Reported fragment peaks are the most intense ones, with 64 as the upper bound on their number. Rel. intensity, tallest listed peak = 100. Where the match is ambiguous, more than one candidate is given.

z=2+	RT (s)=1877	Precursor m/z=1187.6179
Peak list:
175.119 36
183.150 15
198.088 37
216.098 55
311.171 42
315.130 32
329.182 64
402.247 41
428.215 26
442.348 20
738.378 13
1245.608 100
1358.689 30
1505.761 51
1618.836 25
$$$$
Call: NTIIDQAIFLPINSETSDINR [90%]
Modifications: none | Intensity explained: 94% | Bonds covered: 8 of 20 | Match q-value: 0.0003 | Measured neutral mass: 2373.221 Da
Interpreted peaks: 1245.61 -> y11 | 329.18 -> b3 | 216.10 -> b2 | 1505.76 -> y13 | 311.17 -> b3-H2O | 402.25 -> y3 | 198.09 -> b2-H2O | 175.12 -> y1 | 315.13 -> DQA internal | 1358.69 -> y12 | 428.22 -> IDQA internal | 1618.84 -> y14 | 738.38 -> b7-H2O

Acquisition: Enzyme: trypsin. Acquired on Q Exactive.